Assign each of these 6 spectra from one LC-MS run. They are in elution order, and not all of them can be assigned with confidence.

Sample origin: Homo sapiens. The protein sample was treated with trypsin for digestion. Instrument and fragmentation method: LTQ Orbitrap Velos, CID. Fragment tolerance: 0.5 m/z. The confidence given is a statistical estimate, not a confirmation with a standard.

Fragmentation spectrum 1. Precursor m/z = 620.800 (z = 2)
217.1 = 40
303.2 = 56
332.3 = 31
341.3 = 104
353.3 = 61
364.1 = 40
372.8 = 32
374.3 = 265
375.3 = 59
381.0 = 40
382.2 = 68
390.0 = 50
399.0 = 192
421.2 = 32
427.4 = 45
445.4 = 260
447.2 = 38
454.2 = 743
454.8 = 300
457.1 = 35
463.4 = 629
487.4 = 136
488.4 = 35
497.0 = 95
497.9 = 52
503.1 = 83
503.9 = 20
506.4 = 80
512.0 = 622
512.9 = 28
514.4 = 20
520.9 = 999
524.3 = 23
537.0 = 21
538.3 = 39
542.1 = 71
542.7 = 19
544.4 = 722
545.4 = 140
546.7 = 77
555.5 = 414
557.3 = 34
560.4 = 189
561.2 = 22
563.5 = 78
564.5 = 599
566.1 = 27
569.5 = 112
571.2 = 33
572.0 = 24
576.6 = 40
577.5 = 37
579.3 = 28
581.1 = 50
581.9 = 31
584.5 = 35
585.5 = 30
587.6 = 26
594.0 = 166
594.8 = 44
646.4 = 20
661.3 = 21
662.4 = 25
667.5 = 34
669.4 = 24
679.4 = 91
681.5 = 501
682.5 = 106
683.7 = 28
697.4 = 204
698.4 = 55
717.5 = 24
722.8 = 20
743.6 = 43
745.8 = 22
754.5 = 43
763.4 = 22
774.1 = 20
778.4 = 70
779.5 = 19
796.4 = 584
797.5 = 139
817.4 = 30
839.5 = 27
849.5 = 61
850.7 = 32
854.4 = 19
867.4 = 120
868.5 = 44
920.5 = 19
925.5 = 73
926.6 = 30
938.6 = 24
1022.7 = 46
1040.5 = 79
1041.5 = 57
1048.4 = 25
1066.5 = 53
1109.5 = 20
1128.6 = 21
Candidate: LSN(+0.98)EN(+0.98)HGIAQR [99%]
Calculated mass: 1239.5844 Da | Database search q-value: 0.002 | Taxon: Homo sapiens
Ion assignments: 303.2 y2, 341.3 y6^2+, 374.3 y3, 375.3 y3 M+1, 399.0 y7^2+, 445.4 b4, 463.4 y8^2+, 487.4 y4, 488.4 y4 M+1, 512.0 y9-H2O^2+, 520.9 y9^2+, 544.4 y5, 545.4 y5 M+1, 555.5 y10-H2O^2+, 560.4 b5, 561.2 b5 M+1, 564.5 y10^2+, 679.4 b6-H2O, 681.5 y6, 682.5 y6 M+1, 697.4 b6, 698.4 b6 M+1, 754.5 b7, 796.4 y7, 797.5 y7 M+1, 849.5 b8-H2O, 850.7 b8-H2O M+1, 867.4 b8, 868.5 b8 M+1, 920.5 b9-H2O, 925.5 y8, 926.6 y8 M+1, 938.6 b9, 1040.5 y9, 1041.5 y9 M+1, 1066.5 b10

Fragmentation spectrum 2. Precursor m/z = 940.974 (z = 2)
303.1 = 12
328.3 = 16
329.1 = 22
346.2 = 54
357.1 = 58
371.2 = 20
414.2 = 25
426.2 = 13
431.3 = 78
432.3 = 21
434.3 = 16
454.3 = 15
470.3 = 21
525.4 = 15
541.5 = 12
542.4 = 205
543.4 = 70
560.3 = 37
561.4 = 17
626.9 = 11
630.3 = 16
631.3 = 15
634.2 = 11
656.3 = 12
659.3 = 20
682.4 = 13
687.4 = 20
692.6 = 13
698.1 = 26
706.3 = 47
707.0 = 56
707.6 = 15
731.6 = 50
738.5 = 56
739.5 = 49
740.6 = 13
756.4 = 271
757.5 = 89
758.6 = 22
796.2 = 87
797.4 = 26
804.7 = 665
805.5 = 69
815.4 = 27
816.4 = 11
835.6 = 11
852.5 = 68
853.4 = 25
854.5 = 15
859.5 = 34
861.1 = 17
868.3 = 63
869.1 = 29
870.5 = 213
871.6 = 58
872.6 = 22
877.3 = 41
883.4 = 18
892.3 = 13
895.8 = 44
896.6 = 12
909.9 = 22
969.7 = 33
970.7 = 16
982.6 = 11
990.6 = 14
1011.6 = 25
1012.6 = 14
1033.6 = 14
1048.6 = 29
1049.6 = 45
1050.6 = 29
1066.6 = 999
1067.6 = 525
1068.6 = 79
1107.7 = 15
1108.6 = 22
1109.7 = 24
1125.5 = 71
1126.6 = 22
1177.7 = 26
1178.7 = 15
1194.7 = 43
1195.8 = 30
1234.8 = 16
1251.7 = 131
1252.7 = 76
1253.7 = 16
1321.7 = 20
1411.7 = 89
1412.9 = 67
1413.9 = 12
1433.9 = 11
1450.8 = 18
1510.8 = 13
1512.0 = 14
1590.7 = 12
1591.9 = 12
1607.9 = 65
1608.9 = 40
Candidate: C(+57.02)LPVC(+57.02)GKPVNPVEQRQ [99%]
Calculated mass: 1879.9397 Da | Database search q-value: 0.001 | Taxon: Homo sapiens
Ion assignments: 414.2 y3-NH3, 431.3 y3, 432.3 y3 M+1, 470.3 b4, 542.4 y4-H2O, 543.4 y4-H2O M+1, 560.3 y4, 561.4 y4 M+1, 706.3 y12^2+, 738.5 y6-H2O, 756.4 y6, 757.5 y6 M+1, 797.4 b7-H2O, 804.7 y14^2+, 815.4 b7, 816.4 b7 M+1, 852.5 y7-H2O, 870.5 y7, 871.6 y7 M+1, 969.7 y8, 970.7 y8 M+1, 1011.6 b9, 1012.6 b9 M+1, 1048.6 y9-H2O, 1049.6 y9-NH3, 1050.6 y9-NH3 M+1, 1066.6 y9, 1067.6 y9 M+1, 1108.6 b10-NH3, 1125.5 b10, 1126.6 b10 M+1, 1177.7 y10-NH3, 1178.7 y10-NH3 M+1, 1194.7 y10, 1195.8 y10 M+1, 1251.7 y11, 1252.7 y11 M+1, 1321.7 b12, 1411.7 y12, 1412.9 y12 M+1, 1607.9 y14, 1608.9 y14 M+1

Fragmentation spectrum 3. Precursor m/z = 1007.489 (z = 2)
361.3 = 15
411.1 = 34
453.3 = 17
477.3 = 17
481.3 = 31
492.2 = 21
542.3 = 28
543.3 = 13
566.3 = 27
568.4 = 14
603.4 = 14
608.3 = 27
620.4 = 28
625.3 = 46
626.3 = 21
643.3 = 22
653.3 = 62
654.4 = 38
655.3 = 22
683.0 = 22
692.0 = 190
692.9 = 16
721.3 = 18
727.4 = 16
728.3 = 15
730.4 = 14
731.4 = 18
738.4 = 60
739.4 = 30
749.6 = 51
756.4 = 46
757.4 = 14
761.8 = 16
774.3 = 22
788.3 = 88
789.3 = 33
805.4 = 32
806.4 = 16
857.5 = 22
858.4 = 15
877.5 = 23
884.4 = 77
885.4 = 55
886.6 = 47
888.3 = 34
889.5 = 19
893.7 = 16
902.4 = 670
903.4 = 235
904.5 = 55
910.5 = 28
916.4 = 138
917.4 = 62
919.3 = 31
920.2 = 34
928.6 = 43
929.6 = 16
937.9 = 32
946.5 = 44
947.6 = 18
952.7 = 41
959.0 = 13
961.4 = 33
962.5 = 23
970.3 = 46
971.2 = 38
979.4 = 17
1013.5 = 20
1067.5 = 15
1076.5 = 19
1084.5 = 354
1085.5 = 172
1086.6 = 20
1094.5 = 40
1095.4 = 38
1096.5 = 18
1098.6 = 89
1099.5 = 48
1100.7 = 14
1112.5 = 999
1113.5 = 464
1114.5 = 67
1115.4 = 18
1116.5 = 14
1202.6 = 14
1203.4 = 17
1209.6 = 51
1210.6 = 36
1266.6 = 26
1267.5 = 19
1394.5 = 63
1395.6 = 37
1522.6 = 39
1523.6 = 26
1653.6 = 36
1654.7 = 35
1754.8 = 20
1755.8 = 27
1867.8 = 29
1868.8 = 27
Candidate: S(+27.99)GQSEDRQPVPGQQMTLK [60%]; (+27.99)-SGQSEDRQPVPGQQMTLK [20%]; SGQS(+27.99)EDRQPVPGQQMTLK [5%]; another sequence or form [15%]
Positional isomers that this scan does not fully resolve.
Taxon: Homo sapiens
Ion assignments under the best match: 361.3 y3, 492.2 y4, 620.4 y5, 692.0 y12^2+, 749.6 y13^2+, 788.3 b7, 789.3 b7 M+1, 805.4 y7, 806.4 y7 M+1, 857.5 y15^2+, 884.4 y8-H2O, 888.3 a8, 902.4 y8, 903.4 y8 M+1, 916.4 b8, 917.4 b8 M+1, 1013.5 b9, 1084.5 a10, 1094.5 b10-H2O, 1098.6 y10, 1099.5 y10 M+1, 1112.5 b10, 1113.5 b10 M+1, 1266.6 b12, 1267.5 b12 M+1, 1394.5 b13, 1395.6 b13 M+1, 1522.6 b14, 1523.6 b14 M+1, 1653.6 b15, 1654.7 b15 M+1, 1754.8 b16, 1755.8 b16 M+1, 1867.8 b17, 1868.8 b17 M+1

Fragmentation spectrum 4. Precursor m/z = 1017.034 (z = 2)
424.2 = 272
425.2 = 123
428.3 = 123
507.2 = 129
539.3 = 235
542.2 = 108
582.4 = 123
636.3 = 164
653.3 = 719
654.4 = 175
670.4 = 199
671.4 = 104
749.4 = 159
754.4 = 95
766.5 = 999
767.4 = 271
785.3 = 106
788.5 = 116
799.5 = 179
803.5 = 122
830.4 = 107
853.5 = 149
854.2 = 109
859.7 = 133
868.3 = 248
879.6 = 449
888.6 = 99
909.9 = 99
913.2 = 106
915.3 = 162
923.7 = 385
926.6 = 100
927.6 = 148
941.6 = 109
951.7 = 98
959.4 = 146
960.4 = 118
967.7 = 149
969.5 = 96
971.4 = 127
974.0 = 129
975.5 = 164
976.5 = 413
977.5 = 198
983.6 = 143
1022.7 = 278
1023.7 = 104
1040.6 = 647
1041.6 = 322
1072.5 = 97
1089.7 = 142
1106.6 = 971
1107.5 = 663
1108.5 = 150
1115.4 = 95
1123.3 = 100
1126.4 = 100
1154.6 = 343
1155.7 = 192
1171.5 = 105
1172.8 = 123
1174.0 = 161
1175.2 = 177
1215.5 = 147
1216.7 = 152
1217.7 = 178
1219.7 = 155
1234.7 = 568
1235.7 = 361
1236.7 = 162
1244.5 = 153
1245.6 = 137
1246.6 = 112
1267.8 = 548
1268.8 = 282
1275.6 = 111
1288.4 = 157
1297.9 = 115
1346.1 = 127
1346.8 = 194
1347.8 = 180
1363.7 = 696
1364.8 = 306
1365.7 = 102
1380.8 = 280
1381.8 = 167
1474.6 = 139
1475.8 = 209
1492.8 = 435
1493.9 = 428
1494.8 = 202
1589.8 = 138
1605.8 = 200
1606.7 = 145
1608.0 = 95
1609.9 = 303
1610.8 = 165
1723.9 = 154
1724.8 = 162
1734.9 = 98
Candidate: VAQELEEKLNILNN(+0.98)NYK [85%]; VAQELEEKLNILNNN(+0.98)YK [10%]
Positional isomers that this scan does not fully resolve.
Calculated mass: 2032.0477 Da | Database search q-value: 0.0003 | Taxon: Homo sapiens
Ion assignments under the best match: 424.2 y3, 428.3 b4, 539.3 y4, 653.3 y5, 654.4 y5 M+1, 670.4 b6, 671.4 b6 M+1, 749.4 y6-NH3, 766.5 y6, 767.4 y6 M+1, 799.5 b7, 803.5 y13^2+, 879.6 y7, 927.6 b8, 967.7 y16^2+, 976.5 y8-NH3, 977.5 y8-NH3 M+1, 1040.6 b9, 1041.6 b9 M+1, 1106.6 y9, 1107.5 y9 M+1, 1154.6 b10, 1155.7 b10 M+1, 1217.7 y10-NH3, 1234.7 y10, 1235.7 y10 M+1, 1267.8 b11, 1268.8 b11 M+1, 1363.7 y11, 1364.8 y11 M+1, 1380.8 b12, 1381.8 b12 M+1, 1475.8 y12-NH3, 1492.8 y12, 1493.9 y12 M+1, 1605.8 y13, 1606.7 y13 M+1, 1609.9 b14, 1610.8 b14 M+1, 1723.9 b15, 1724.8 b15 M+1, 1734.9 y14

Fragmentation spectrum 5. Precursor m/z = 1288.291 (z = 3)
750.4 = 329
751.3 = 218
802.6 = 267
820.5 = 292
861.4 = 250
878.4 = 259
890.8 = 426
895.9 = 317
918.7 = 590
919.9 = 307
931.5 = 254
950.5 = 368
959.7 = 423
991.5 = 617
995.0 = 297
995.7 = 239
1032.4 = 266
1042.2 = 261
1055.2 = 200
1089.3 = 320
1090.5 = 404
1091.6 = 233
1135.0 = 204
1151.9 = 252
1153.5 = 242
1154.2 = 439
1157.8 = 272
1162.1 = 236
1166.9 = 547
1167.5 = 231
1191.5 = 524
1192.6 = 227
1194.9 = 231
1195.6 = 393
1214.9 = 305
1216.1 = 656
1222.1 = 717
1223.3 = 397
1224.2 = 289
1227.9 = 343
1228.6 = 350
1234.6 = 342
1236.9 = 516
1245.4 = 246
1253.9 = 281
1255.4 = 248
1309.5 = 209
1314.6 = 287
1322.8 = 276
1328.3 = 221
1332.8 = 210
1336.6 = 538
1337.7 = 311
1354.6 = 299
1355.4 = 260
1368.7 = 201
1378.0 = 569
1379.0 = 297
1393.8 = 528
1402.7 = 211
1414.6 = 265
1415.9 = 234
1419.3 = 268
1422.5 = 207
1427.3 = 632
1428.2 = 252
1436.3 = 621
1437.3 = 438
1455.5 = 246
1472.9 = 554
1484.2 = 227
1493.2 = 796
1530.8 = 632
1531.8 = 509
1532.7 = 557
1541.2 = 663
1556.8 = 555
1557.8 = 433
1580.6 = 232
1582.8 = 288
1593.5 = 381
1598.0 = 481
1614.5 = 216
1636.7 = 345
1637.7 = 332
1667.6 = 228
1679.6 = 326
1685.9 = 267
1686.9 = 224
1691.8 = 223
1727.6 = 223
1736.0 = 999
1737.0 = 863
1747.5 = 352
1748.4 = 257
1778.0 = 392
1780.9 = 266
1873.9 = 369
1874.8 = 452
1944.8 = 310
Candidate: TPGIWLLHC(+57.02)HVTDHIHAGMETTYTVLQNEDTKSG isolated at M+1 [99%]
Calculated mass: 3860.8250 Da | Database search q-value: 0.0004 | Taxon: Homo sapiens
Ion assignments: 750.4 y7, 861.4 y8-NH3, 878.4 y8, 918.7 b8, 919.9 b8 M+1, 959.7 b16^2+, 991.5 y9, 995.0 b17^2+, 1089.3 b19^2+, 1090.5 y10, 1091.6 y10 M+1, 1153.5 b20^2+, 1157.8 b30^3+ or y21-H2O^2+, 1166.9 y21^2+, 1191.5 y11, 1192.6 y11 M+1, 1222.1 y32^3+, 1314.6 b11, 1354.6 y12, 1415.9 b12, 1436.3 b25^2+, 1472.9 y26^2+, 1530.8 b13, 1531.8 b13 M+1, 1541.2 y27^2+, 1556.8 y14, 1557.8 y14 M+1, 1598.0 y28^2+, 1685.9 y15, 1686.9 y15 M+1, 1736.0 b30^2+, 1747.5 y30^2+, 1780.9 b15, 1873.9 y17, 1874.8 y17 M+1, 1944.8 y18

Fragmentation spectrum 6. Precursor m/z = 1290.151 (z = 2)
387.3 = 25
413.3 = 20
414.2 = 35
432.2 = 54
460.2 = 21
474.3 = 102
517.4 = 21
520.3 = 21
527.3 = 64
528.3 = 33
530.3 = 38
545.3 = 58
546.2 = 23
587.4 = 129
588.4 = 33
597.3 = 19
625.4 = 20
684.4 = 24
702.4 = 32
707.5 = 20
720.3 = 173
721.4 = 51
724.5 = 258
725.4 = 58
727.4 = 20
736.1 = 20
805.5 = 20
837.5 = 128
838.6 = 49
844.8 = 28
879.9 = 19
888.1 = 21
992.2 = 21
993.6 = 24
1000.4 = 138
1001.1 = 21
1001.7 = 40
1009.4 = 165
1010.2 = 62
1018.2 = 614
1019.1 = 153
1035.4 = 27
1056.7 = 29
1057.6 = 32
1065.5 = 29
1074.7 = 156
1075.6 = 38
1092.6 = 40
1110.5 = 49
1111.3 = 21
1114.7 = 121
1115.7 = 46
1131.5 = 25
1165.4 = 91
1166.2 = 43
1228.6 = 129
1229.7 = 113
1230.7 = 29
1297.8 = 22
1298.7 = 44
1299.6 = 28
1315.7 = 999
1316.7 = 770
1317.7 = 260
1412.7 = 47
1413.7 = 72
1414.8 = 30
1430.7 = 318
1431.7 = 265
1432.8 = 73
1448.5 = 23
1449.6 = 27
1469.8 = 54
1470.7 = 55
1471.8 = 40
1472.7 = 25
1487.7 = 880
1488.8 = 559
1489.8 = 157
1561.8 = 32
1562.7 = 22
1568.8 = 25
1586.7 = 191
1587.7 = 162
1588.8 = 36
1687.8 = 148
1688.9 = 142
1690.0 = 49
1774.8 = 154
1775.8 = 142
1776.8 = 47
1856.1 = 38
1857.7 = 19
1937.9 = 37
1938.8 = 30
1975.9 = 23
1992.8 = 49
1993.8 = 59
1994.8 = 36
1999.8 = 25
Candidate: TMQALPYSTVGN(+0.98)SNNYLHLSVLR [45%]; TMQALPYSTVGNSNN(+0.98)YLHLSVLR [25%]; TMQALPYSTVGNSN(+0.98)NYLHLSVLR [25%]
Positional isomers that this scan does not fully resolve.
Taxon: Homo sapiens
Ion assignments under the best match: 387.3 y3, 414.2 b4-H2O, 432.2 b4, 474.3 y4, 517.4 a5, 527.3 b5-H2O, 545.3 b5, 546.2 b5 M+1, 587.4 y5, 588.4 y5 M+1, 625.4 b6-NH3, 724.5 y6, 725.4 y6 M+1, 805.5 b7, 837.5 y7, 838.6 y7 M+1, 888.1 y16^2+, 1000.4 y8, 1018.2 y18^2+, 1074.7 y19^2+, 1092.6 b10, 1114.7 y9, 1115.7 y9 M+1, 1131.5 b11-H2O, 1228.6 y10, 1229.7 y10 M+1, 1298.7 y11-NH3, 1299.6 y11-NH3 M+1, 1315.7 y11, 1316.7 y11 M+1, 1412.7 y12-H2O, 1413.7 y12-NH3, 1414.8 y12-NH3 M+1, 1430.7 y12, 1431.7 y12 M+1, 1448.5 b14-NH3, 1469.8 y13-H2O, 1470.7 y13-NH3, 1471.8 y13-NH3 M+1, 1487.7 y13, 1488.8 y13 M+1, 1561.8 b15-H2O, 1568.8 y14-H2O, 1586.7 y14, 1587.7 y14 M+1, 1687.8 y15, 1688.9 y15 M+1, 1774.8 y16, 1775.8 y16 M+1, 1937.9 y17, 1938.8 y17 M+1, 1975.9 b18-NH3, 1992.8 b18, 1993.8 b18 M+1